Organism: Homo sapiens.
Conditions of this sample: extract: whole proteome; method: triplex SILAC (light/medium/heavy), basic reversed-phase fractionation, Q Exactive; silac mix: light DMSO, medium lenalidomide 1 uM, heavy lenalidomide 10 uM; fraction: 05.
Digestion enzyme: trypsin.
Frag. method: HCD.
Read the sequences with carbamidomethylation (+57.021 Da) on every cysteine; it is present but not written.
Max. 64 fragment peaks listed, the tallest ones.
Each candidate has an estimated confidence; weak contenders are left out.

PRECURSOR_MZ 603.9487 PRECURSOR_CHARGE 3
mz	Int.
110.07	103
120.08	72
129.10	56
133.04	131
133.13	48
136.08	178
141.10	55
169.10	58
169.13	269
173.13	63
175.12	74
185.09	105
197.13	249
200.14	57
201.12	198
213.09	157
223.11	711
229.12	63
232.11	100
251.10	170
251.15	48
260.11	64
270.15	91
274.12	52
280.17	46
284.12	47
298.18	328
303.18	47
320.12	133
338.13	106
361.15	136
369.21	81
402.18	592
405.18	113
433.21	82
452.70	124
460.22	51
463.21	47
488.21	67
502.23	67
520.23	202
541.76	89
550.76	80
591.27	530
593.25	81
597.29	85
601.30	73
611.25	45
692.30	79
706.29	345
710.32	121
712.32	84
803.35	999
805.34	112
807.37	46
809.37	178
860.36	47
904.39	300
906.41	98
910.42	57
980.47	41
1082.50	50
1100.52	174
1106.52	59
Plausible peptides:
- SYSLCVPVTPDAGCGAR	0.99
Elemental formula: C75H120N22O26S2
Calculated mass: 1808.8186 Da
Precursor error: +3.2 ppm
Source protein: UMP-CMP kinase 2, mitochondrial (CMPK2, Q5EBM0)
Order not shown by the fragments: S1-Y2, L4-C5, G15-A16
Labelled peaks: immonium C(cam) = 133.04 | immonium Y = 136.08 | int VP-CO = 169.13 | int SL-CO = 173.13 | y1 = 175.12 | int PD-CO = 185.09 | int VP = 197.13 | int SL = 201.12 | int PD = 213.09 | a2 = 223.11 | int CV-CO = 232.11 | b2 = 251.10 | int CV = 260.11 | int LC = 274.12 | int PVT-H2O = 280.17 | int PDA = 284.12 | int PVT = 298.18 | y3 = 303.18 | b3-H2O = 320.12 | b3 = 338.13 | int SLC = 361.15 | y8(2+) = 402.18 | b4-H2O = 433.21 | y9(2+) = 452.70 | int SLCV = 460.22 | y4 = 463.21 | y10(2+) = 502.23 | y5 = 520.23 | y11-H2O(2+) = 541.76 | y11(2+) = 550.76 | y6 = 591.27 | b5 = 611.25 | b6-H2O = 692.30 | y7 = 706.29 | b6 = 710.32 | y8 = 803.35 | b7 = 807.37 | y9 = 904.39 | y11-H2O = 1082.50 | y11 = 1100.52